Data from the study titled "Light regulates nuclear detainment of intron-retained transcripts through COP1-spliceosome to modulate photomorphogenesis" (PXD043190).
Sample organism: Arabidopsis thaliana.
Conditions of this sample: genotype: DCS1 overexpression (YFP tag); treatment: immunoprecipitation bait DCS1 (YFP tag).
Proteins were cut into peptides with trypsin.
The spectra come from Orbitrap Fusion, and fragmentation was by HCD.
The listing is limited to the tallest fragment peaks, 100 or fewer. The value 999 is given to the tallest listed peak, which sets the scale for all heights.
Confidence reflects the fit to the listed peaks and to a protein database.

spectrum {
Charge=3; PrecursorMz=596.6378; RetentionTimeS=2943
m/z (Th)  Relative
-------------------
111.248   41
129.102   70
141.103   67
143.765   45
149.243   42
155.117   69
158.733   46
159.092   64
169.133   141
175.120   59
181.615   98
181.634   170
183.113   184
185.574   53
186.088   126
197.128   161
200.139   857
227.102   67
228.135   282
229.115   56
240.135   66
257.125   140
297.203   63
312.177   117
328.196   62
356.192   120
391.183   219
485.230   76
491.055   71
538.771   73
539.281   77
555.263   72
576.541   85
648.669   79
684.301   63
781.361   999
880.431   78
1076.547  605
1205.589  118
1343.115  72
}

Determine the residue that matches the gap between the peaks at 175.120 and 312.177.
Between the peaks lies a gap of 137.057, matching histidine (H), for which the residue mass is 137.059.

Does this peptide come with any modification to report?
No, nothing to report.

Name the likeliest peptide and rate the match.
{"NIAGQVEPVVPENEHR": "99%"}

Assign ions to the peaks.
y1 at 175.120 | y2 at 312.177 | y4 at 555.263 | y5 at 684.301 | y6 at 781.361 | y6^2 at 391.183 | y7 at 880.431 | y9 at 1076.547 | y9^2 at 538.771 | y10 at 1205.589 | b2 at 228.135 | b4 at 356.192 | a2 at 200.139 | a4 at 328.196 | int. PV-28 at 169.133 | int. GQ at 186.088 | int. PV at 197.128 | int. EP at 227.102 | int. AGQ at 257.125

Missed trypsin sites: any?
No missed cleavages.

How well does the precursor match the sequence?
With a calculated m/z of 596.6393, the error comes to -2.6 ppm.